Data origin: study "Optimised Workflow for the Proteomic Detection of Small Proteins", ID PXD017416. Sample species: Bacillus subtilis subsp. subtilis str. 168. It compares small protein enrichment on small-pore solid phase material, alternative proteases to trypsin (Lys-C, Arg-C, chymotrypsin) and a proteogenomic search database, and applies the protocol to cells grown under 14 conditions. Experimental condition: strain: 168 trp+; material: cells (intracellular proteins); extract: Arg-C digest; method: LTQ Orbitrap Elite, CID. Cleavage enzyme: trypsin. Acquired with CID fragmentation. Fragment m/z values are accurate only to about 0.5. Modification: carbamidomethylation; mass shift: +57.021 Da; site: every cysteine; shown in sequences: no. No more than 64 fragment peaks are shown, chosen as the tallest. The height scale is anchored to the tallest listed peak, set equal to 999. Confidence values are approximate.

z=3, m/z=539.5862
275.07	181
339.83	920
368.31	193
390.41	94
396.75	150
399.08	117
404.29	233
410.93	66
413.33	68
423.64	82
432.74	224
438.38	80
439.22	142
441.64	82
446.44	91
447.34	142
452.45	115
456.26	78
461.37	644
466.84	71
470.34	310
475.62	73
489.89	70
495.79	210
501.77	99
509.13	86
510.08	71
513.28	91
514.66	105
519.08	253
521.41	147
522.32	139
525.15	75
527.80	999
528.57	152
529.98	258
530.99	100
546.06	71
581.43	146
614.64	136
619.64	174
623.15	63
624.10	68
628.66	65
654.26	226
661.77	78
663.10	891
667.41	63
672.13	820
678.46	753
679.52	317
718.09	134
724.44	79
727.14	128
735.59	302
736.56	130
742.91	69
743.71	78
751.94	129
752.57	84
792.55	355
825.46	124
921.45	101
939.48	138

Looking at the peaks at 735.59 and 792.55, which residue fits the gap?
The difference is 56.96, which corresponds to glycine (G), residue mass 57.02.

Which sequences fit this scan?
GGCPHGTGTGGPGYTIK, 99%

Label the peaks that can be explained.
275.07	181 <b3>
339.83	920 <y6²⁺>
368.31	193 <y7²⁺>
390.41	94 <unknown>
396.75	150 <y8²⁺>
399.08	117 <unknown>
404.29	233 <b9-H2O²⁺>
410.93	66 <unknown>
413.33	68 <b9²⁺>
423.64	82 <unknown>
432.74	224 <b10-H2O²⁺>
438.38	80 <y9-H2O²⁺>
439.22	142 <unknown>
441.64	82 <unknown>
446.44	91 <unknown>
447.34	142 <y9²⁺>
452.45	115 <unknown>
456.26	78 <unknown>
461.37	644 <b11-H2O²⁺>
466.84	71 <y10-H2O²⁺>
470.34	310 <b11²⁺>
475.62	73 <unknown>
489.89	70 <unknown>
495.79	210 <unknown>
501.77	99 <unknown>
509.13	86 <unknown>
510.08	71 <unknown>
513.28	91 <unknown>
514.66	105 <unknown>
519.08	253 <b12²⁺>
521.41	147 <unknown>
522.32	139 <unknown>
525.15	75 <unknown>
527.80	999 <unknown>
528.57	152 <unknown>
529.98	258 <unknown>
530.99	100 <unknown>
546.06	71 <unknown>
581.43	146 <y5>
614.64	136 <unknown>
619.64	174 <unknown>
623.15	63 <unknown>
624.10	68 <unknown>
628.66	65 <unknown>
654.26	226 <unknown>
661.77	78 <unknown>
663.10	891 <y14-H2O²⁺>
667.41	63 <b7>
672.13	820 <y14²⁺>
678.46	753 <y6>
679.52	317 <unknown>
718.09	134 <unknown>
724.44	79 <b8>
727.14	128 <b16-H2O²⁺>
735.59	302 <y7>
736.56	130 <y7 isotope>
742.91	69 <y15-H2O²⁺>
743.71	78 <unknown>
751.94	129 <y15²⁺>
752.57	84 <unknown>
792.55	355 <y8>
825.46	124 <b9>
921.45	101 <b11-H2O>
939.48	138 <b11>

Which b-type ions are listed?
b3, b7, b8, b9, b11 and b12.